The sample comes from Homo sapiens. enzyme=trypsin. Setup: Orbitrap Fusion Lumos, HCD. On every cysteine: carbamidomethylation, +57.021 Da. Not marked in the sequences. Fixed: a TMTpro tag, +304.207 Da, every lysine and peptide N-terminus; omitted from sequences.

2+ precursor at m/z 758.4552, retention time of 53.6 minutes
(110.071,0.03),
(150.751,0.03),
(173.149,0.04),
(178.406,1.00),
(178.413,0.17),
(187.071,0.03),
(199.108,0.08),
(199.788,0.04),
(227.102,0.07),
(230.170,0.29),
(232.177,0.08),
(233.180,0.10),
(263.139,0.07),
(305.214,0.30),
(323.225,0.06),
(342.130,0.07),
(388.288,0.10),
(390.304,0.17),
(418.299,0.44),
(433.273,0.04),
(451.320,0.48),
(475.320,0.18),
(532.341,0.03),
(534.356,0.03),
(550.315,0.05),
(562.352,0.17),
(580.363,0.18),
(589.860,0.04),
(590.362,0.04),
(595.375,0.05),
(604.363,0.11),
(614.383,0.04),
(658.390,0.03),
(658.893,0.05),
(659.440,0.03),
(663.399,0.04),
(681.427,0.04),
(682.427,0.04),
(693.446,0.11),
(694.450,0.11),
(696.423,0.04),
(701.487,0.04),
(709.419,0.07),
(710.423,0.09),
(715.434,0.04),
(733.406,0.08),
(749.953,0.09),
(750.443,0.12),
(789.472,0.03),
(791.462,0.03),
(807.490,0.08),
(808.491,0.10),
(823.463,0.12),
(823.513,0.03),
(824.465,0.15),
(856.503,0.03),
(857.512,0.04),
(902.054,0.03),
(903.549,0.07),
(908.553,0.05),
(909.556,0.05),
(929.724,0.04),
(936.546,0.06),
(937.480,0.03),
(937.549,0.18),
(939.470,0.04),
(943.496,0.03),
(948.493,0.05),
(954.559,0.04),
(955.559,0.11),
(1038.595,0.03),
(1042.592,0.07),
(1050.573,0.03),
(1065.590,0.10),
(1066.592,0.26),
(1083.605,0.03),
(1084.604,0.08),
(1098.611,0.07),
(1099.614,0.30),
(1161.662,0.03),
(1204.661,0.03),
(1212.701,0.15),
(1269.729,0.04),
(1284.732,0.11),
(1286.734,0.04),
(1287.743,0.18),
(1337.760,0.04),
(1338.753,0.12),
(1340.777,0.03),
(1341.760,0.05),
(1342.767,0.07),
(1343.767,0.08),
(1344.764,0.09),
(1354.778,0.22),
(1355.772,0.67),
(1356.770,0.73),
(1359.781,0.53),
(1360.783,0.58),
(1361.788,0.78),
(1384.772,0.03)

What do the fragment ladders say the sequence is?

The neutral mass of the precursor (m/z 758.4552, 2+) is 1514.896 Da.

y ions in order from the C-terminus, measured from water plus a proton (19.018):
y1 451.320: +432.302 = K(+304.21)
y2 580.363: +129.043 = E
y3 693.446: +113.083 = L/I
y4 807.490: +114.044 = N
y5 954.559: +147.069 = F
y7 1098.611: +144.052 = a gap (could be G + S, in either order)
The last y ion falls 417.29 short of MH+, which corresponds to L/I with the terminal +304.21

b series (read from the N-terminus; start 1.007, a proton):
b1 418.299: +417.292 = L/I with the terminal +304.21
b2 475.320: +57.021 = G
b3 562.352: +87.032 = S
b4 709.419: +147.067 = F
b5 823.463: +114.044 = N
b6 936.546: +113.083 = L/I
b7 1065.590: +129.044 = E
From the last b ion to the whole peptide (MH+ - H2O): 432.30 = K(+304.21)

The matched sequence, LGSFNLEK, has a theoretical mass of 1514.895 Da. The mass differences alone cannot distinguish L from I.

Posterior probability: 0.99
Peak identities: 305.214 [cleaved tag]; 390.304 [a1]; 418.299 [b1]; 451.320 [y1]; 475.320 [b2]; 534.356 [a3]; 562.352 [b3]; 580.363 [y2]; 681.427 [a4]; 693.446 [y3]; 709.419 [b4]; 789.472 [y4-H2O]; 807.490 [y4]; 823.463 [b5]; 908.553 [a6]; 909.556 [a6 13C]; 936.546 [b6]; 954.559 [y5]; 1065.590 [b7]; 1098.611 [y7]